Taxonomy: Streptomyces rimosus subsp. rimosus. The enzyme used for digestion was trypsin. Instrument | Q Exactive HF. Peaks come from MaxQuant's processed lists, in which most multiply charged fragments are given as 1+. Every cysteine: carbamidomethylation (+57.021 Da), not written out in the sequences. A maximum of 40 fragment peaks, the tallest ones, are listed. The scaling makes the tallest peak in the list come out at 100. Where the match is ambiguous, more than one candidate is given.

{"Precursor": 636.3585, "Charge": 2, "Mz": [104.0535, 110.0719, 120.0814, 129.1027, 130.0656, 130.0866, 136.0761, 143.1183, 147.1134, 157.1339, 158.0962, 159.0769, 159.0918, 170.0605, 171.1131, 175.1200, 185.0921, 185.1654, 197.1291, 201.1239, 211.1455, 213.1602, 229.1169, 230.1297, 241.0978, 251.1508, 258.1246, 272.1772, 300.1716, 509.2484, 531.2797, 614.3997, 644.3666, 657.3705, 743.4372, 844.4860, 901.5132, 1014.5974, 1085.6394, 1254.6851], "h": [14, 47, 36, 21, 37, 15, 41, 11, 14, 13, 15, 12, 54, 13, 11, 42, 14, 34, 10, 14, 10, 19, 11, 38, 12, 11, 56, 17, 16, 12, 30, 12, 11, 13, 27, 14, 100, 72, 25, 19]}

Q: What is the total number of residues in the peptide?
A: 11 residues in total.

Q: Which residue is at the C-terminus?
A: Arginine (R)

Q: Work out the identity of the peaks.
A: 175.1200 y1 +R | 614.3997 y5 | 743.4372 y6 +E | 844.4860 y7 +T | 901.5132 y8 +G | 1014.5974 y9 +I | 1085.6394 y10 +A | 258.1246 b2 +WA | 230.1297 a2 | 143.1183 internal-IG-CO | 159.0769 internal-GT | 171.1131 internal-IG | 185.1654 internal-LV-CO | 213.1602 internal-LV | 159.0918 W immonium

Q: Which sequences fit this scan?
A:
1. WAIGTELNLVR (confidence 99%)

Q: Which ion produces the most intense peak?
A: The peak at m/z 901.5132 comes from y8, that is, the last 8 residues (GTELNLVR), charge 1+.